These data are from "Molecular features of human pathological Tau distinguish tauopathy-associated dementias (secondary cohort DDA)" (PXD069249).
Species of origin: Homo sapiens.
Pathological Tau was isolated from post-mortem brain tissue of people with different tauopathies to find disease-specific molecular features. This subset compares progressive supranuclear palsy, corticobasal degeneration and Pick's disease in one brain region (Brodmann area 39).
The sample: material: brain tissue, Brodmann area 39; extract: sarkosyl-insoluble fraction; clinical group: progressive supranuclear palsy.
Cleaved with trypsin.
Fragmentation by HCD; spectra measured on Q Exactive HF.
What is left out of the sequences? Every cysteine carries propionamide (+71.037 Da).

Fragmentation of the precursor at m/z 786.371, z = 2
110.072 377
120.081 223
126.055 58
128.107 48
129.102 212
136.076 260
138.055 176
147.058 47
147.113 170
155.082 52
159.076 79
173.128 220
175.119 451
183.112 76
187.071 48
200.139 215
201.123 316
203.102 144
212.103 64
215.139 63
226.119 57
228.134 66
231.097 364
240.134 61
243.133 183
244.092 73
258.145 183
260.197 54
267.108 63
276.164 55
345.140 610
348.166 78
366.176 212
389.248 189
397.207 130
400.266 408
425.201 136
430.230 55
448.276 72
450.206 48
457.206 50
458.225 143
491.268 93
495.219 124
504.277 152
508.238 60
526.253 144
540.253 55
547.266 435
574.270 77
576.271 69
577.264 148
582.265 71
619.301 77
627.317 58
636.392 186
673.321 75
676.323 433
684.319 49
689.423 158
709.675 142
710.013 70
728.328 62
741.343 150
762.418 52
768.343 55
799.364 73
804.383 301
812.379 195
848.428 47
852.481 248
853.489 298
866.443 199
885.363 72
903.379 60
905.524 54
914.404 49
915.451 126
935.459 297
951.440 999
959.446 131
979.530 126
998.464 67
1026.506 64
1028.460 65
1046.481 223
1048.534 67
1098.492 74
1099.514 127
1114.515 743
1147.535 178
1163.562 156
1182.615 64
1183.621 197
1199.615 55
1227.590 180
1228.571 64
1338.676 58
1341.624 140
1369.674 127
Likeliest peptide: [Gln->pyro-Glu]-QVDVTSFAGHPCTR
Conf.: 99%
Mods: cyclisation to pyroglutamate on the N-terminus
Chemical formula: C67H102N20O22S
Calculated mass: 1570.7198 Da
Share of listed intensity explained: 21%
Protein match: Agrin (AGRN, O00468)
Neutral mass: 1570.727 Da
Order taken from the database: Q1-V4
Peak identities:
175.119	y1+
276.164	y2+
450.206	y3+
547.266	y4+
684.319	y5+
741.343	y6+
812.379	y7+
959.446	y8+
1046.481	y9+
1147.535	y10+
574.270	y10++
425.201	b4+
526.253	b5+
1028.460	y9-H2O+
1228.571	y11-H2O+
508.238	b5-H2O+
183.112	a2+
397.207	a4+
110.072	Imm-H
120.081	Imm-F
Further peaks fit a co-eluting peptide: VTGEGCVYLQTSLK (2+, m/z 784.91): y1+ 147.113, b2+ 201.123, b3+ 258.145, y2+ 260.197, y4+ 448.276, y7+ 852.481, y10+ 1182.615